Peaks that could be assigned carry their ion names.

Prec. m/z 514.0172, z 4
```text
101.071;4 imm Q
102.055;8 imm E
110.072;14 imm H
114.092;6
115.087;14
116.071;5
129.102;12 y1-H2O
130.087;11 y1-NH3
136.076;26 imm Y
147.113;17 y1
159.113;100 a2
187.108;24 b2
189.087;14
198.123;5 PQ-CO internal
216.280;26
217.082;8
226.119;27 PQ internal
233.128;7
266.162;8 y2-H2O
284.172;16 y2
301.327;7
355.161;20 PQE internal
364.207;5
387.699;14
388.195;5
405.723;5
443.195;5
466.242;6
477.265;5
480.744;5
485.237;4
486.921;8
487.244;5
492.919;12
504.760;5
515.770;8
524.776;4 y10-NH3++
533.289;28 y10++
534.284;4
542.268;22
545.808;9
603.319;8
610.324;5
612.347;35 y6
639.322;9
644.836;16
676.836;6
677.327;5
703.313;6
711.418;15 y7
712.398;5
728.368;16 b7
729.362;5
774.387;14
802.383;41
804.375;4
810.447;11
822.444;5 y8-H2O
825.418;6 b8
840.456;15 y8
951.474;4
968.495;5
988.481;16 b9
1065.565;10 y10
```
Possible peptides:
1) SVVNRGDPYPQEVGATVHK | 0.99
Chemical formula: C89H141N27O29
Calculated monoisotopic mass: 2052.0389 Da
Mass error: +0.4 ppm
Matched intensity: 55%
Cleavages seen: 9 of 18
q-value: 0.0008
Taxon: Mus musculus
Observed mass: 2052.040 Da
Specificity: one end was not made by the enzyme

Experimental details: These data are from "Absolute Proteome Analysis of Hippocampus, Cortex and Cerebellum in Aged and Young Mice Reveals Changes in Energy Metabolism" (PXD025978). Origin (species): Mus musculus. Proteolysis: trypsin. Acquisition: HCD on Q Exactive HF.